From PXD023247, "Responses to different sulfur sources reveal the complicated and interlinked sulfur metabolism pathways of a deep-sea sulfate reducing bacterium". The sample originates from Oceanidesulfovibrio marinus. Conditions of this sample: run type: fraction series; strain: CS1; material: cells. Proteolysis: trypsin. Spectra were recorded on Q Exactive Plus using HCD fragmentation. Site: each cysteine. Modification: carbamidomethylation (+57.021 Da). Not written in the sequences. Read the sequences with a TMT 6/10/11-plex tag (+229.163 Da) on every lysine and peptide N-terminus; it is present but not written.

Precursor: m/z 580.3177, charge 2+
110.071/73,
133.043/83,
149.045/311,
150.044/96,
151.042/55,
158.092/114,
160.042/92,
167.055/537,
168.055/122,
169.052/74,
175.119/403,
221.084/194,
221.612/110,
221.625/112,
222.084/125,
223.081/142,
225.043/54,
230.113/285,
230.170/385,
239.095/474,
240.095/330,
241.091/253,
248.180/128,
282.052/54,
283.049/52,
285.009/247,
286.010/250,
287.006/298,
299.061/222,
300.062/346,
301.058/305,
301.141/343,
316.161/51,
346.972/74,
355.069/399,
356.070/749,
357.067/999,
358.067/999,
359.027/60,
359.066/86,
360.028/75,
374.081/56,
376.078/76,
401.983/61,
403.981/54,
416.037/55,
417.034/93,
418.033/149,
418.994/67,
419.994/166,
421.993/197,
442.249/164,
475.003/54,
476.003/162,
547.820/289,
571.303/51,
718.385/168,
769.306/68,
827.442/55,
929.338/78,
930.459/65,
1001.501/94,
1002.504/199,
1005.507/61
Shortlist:
* PDSQGLSAR | 0.55
Fragment annotation:
175.119,y1
718.385,y7
442.249,b2
827.442,b6
158.092,y1-17
316.161,y3-17
571.303,parent-18^2+
230.170,intact tag